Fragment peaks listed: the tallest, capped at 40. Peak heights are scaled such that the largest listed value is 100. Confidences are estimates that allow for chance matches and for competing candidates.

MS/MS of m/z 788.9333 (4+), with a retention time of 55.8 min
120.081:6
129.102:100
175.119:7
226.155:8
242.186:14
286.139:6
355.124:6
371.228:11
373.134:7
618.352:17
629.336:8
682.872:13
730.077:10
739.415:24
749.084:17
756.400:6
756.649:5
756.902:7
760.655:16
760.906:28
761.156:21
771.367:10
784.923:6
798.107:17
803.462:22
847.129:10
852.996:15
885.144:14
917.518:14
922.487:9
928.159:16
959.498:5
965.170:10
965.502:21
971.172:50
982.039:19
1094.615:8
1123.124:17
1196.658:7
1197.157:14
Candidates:
#1 LKEENFFGPKEEVKLETHIRVPASAAGR (prob. 0.99)
Precursor error: +8.3 ppm
Backbone bonds with an ion: 17 of 27
Source protein: Insulin-like growth factor 2 mRNA-binding protein 1 (IGF2BP1, Q9NZI8)
Residues: 474-501
Order taken from the database: P9-K10, T17-V21, P22-G27
Ion assignments:
mz,ion
120.081,immonium F
175.119,y1
226.155,PK internal
242.186,b2
355.124,EEN-H2O internal
371.228,b3
373.134,EEN internal
618.352,y12²⁺
629.336,y7
682.872,y13²⁺
730.077,y20³⁺
739.415,y14²⁺
749.084,y21³⁺
760.655,y27⁴⁺
760.906,y27⁴⁺ 13C
761.156,y27⁴⁺ 13C2
798.107,y22³⁺
803.462,y15²⁺
847.129,y23³⁺
852.996,y16²⁺
885.144,y24³⁺
917.518,y17²⁺
928.159,y25³⁺
959.498,b16²⁺
971.172,y26³⁺
982.039,y18²⁺
1094.615,y20²⁺
1123.124,y21²⁺
1196.658,y22²⁺
1197.157,y22²⁺ 13C

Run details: The biological source of the sample is Homo sapiens. Conditions of this sample: clinical group: histologically normal; time: fetal; material: liver; extract: basic reversed-phase peptide fractionation; method: basic reversed-phase fractionation, LTQ Orbitrap Elite; fraction: 33. The digestion used trypsin. Fragment ions were generated by HCD.